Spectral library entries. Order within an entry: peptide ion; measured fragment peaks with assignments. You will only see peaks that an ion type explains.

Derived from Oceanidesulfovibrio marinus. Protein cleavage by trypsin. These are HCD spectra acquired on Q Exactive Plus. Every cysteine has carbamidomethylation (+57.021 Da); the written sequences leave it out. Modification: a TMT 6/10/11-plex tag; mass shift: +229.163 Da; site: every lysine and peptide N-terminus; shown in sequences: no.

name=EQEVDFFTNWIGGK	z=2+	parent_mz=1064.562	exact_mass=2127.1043
#mass/charge|I %|annotation
120.081|3|immonium F
159.091|7|immonium W
230.170|55|tag ion
331.217|8|a1
359.212|33|b1
376.275|22|y1
433.296|26|y2
459.275|4|a2
487.271|18|b2
490.318|100|y3
588.317|8|a3
603.402|34|y4
616.314|36|b3
687.383|4|a4
715.381|26|b4
789.482|21|y5
830.409|70|b5
903.527|15|y6
977.477|25|b6
1004.572|18|y7
1055.554|22|prec-H2O(2+)
1056.049|45|prec-NH3(2+)
1096.546|4|a7
1124.547|18|b7
1151.638|16|y8
1225.595|7|b8
1298.709|32|y9
1321.622|3|b9-H2O
1339.635|15|b9
1413.734|16|y10
1497.713|3|a10
1512.808|8|y11
1525.717|11|b10
1638.797|14|b11
1641.842|5|y12
Est. probability: 99%

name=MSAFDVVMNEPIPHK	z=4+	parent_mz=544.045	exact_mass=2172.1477
#mass/charge|I %|annotation
104.053|13|immonium M
110.071|3|immonium H
120.081|38|immonium F
183.149|16|int PI-CO
187.107|7|int DV-CO
203.121|10|int VM-CO
211.144|8|int PI
215.102|4|int DV
216.097|5|int NE-CO
226.082|6|int NE-H2O
230.170|14|tag ion
231.116|4|int VM
235.118|5|int PH
244.092|12|int NE
246.090|14|int MN
257.170|14|y2(2+)
263.102|12|int FD
305.697|79|y3(2+)
341.145|12|int NEP
345.158|5|int VMN
361.209|5|b1
375.132|10|int MNE
376.275|34|y1
410.765|21|y5(2+)
448.241|8|b2
466.281|18|y6-H2O(2+)
472.185|5|int MNEP
474.202|4|int VMNE
491.283|4|a3
513.334|13|y2
519.279|35|b3
523.798|3|y7-NH3(2+)
532.307|19|y7(2+)
589.314|4|y8-NH3(2+)
597.828|32|y8(2+)
610.386|95|y3
647.362|15|y9(2+)
666.342|19|b4
781.373|100|b5
820.523|13|y5
880.442|32|b6
979.510|6|b7
Est. probability: 99%